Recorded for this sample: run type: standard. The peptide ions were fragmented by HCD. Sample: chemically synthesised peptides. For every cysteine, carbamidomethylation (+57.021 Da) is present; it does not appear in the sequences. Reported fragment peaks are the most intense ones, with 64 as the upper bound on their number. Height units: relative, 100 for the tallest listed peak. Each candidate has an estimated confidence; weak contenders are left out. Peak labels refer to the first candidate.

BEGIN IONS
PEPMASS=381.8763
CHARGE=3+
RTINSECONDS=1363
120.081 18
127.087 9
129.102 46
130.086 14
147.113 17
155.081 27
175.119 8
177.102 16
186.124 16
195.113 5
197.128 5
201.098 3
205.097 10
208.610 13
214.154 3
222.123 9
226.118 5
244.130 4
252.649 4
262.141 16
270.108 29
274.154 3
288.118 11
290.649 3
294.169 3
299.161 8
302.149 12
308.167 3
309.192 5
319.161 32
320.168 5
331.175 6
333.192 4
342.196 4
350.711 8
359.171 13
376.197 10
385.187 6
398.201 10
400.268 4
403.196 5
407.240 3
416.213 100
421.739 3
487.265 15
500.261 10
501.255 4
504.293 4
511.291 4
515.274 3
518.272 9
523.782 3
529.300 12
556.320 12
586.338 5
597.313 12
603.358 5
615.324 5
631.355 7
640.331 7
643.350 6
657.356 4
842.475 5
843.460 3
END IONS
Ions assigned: y1 +K = 147.113, y2 +D = 262.141, y3 +G = 319.161, y4 +P = 416.213, y4++ = 208.610, y5 +L = 529.300, y6 +Q = 657.356, y8 +GK = 842.475, y8++ = 421.739, y10++ +GF = 523.782, b2 +PG = 155.081, b3 +F = 302.149, b4 +G = 359.171, b5 +K = 487.265, b6 +Q = 615.324, b6++ = 308.167, y1-H2O = 129.102, y1-NH3 = 130.086, y2-H2O = 244.130, y4-H2O = 398.201, y5-H2O = 511.291, y6-NH3 = 640.331, y10-NH3++ = 515.274, b6-H2O = 597.313, b6-H2O++ = 299.161, a2 = 127.087, a3 = 274.154, a4 = 331.175, parent-NH3+++ = 376.197, internal-GF-CO = 177.102, internal-GK = 186.124, internal-GF = 205.097, internal-PGD = 270.108, internal-FGK = 333.192, Imm-F = 120.081
Best candidate: PGFGKQLPGDK (secure, 99%)
Modifications: none
Precursor error: -1.2 ppm
Share of listed intensity explained: 76%
Bond coverage: 10 of 10
Order not fixed by the main ion series: none